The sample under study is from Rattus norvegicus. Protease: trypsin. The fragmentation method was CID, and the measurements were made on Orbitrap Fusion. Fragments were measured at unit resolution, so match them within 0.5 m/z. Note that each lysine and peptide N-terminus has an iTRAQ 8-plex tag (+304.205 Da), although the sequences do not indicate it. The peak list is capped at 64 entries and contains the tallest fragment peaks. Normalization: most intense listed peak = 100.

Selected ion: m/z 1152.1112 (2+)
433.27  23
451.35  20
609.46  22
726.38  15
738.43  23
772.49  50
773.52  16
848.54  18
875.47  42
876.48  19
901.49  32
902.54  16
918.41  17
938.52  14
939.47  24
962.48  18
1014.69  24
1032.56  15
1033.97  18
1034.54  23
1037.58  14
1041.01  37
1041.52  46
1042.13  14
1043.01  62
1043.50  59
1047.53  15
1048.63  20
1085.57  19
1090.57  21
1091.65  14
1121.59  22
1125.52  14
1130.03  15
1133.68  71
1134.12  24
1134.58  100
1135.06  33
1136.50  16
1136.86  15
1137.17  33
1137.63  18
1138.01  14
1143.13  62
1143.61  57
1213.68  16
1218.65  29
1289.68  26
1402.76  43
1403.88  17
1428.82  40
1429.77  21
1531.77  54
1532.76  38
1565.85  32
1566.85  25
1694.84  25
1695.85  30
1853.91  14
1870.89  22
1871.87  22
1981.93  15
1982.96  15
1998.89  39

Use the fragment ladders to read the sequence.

Taking the precursor at m/z 1152.1112 with its charge of 2+, we get a neutral mass of 2302.208 Da.

With water plus a proton (19.018) as the starting point, the y ladder from the C-terminus reads:
y1 451.35: +432.33 = K(+304.21)
y3 609.46: +158.11 = a gap that may be A + S, or G + T (this step gives no order)
y4 772.49: +163.03 = Y
y5 901.49: +129.00 = E
y6 1014.69: +113.20 = L/I
y7 1085.57: +70.88 = A
y8 1213.68: +128.11 = Q
y10 1428.82: +215.14 = a gap that may be N + T, or Q + S (this step gives no order)
y11 1565.85: +137.03 = H
y(n) 1870.89: +305.04 = a gap, left open
Final y -> MH+: 432.33 = Q with the terminal +304.21

b series, read from the N-terminus, beginning at a proton (1.007):
b1 433.27: +432.26 = Q with the terminal +304.21
b(n) 738.43: +305.16 = a gap, left open
b(n) 875.47: +137.04 = H
b(n) 962.48: +87.01 = S
b(n) 1090.57: +128.09 = Q
b(n) 1218.65: +128.08 = Q
b(n) 1289.68: +71.03 = A
b(n) 1402.76: +113.08 = L/I
b(n) 1531.77: +129.01 = E
b(n) 1694.84: +163.07 = Y
From the final b ion to the whole peptide (MH+ minus water): 590.36 = a gap, left open

That gives Q{305.16}HSQQALEY{158.11}K; these steps do not settle the rest. L stands for leucine or isoleucine, which have the same mass.

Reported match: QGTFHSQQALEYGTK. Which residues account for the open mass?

305.16: GTF, 305.138 by calculation
158.11: GT, 158.069 by calculation
Its calculated mass is 2302.217 Da, and the precursor gives 2302.208.

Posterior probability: 99%
Labelled peaks: 433.27 (b1) | 451.35 (y1) | 609.46 (y3) | 738.43 (b4) | 772.49 (y4) | 773.52 (y4 iso1) | 875.47 (b5) | 876.48 (b5 iso1) | 901.49 (y5) | 902.54 (y5 iso1) | 962.48 (b6) | 1014.69 (y6) | 1085.57 (y7) | 1090.57 (b7) | 1091.65 (b7 iso1) | 1143.13 (precursor-H2O++) | 1213.68 (y8) | 1218.65 (b8) | 1289.68 (b9) | 1402.76 (b10) | 1403.88 (b10 iso1) | 1428.82 (y10) | 1429.77 (y10 iso1) | 1531.77 (b11) | 1532.76 (b11 iso1) | 1565.85 (y11) | 1566.85 (y11 iso1) | 1694.84 (b12) | 1695.85 (y12-NH3) | 1853.91 (y14-NH3) | 1870.89 (y14) | 1871.87 (y14 iso1)